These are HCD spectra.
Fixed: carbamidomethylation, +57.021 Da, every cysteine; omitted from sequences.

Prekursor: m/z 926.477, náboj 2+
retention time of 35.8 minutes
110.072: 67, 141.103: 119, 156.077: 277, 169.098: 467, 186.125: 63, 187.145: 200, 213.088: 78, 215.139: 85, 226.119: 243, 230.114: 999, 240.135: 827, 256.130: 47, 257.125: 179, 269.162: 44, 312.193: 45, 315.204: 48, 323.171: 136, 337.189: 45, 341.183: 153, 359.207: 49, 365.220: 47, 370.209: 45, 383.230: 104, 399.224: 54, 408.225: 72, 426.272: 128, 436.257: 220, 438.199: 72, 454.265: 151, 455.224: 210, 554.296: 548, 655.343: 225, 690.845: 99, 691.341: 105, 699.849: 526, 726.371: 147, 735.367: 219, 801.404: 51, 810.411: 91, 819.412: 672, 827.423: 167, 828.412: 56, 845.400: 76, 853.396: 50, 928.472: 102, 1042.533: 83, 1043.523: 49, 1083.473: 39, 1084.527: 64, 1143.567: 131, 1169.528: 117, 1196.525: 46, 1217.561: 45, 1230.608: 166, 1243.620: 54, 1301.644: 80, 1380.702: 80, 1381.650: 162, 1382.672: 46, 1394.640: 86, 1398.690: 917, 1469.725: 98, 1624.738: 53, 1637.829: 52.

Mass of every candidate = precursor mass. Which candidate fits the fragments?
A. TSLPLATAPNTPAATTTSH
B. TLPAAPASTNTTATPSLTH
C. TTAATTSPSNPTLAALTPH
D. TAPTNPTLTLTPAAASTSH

B
Matched b and y ions by option: 2 for A, 20 for B, 2 for C and 1 for D.

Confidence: confident, 99%
Fragment annotation:
156.077,y1+
257.125,y2+
370.209,y3+
554.296,y5+
655.343,y6+
827.423,y8+
928.472,y9+
1143.567,y11+
1230.608,y12+
1301.644,y13+
1398.690,y14+
699.849,y14++
1469.725,y15+
735.367,y15++
1637.829,y17+
819.412,y17++
215.139,b2+
312.193,b3+
383.230,b4+
454.265,b5+
690.845,y14-H2O++
691.341,y14-NH3++
810.411,y17-H2O++
365.220,b4-H2O+
436.257,b5-H2O+
187.145,a2+
426.272,a5+
141.103,PA-CO internal
169.098,PA internal
240.135,PAA internal
256.130,PAS internal
337.189,PAAP internal
399.224,TPSL internal
408.225,PAAPA internal
110.072,imm(H)